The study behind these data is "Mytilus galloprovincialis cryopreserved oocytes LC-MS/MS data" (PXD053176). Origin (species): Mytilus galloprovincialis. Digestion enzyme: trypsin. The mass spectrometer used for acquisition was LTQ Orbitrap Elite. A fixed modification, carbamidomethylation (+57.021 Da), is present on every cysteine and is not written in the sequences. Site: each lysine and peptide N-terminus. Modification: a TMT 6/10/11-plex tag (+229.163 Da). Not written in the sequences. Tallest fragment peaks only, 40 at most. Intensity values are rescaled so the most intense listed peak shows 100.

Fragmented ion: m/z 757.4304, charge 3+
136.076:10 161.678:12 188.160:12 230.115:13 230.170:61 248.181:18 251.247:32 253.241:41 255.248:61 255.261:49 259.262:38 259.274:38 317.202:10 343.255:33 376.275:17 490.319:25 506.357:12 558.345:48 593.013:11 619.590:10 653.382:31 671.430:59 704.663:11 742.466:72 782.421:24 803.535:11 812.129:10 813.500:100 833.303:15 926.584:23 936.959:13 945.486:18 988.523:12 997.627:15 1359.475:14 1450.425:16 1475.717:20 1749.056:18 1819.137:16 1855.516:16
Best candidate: SIAGLAALAVTQYEYNK (0.99)
PTMs: only the fixed ones; Molecular formula: C98[13C]8H170N22[15N]2O30; Error: -1.3 ppm; Neutral mass: 2269.269 Da
Peak identities:
imm. Y 136.08
int. TQ 230.12
whole tag 230.17
b1 317.20
y1 376.28
y2 490.32
b4 558.35
y3 653.38
b5 671.43
b6 742.47
y4 782.42
b7 813.50
b8 926.58
y5 945.49
b9 997.63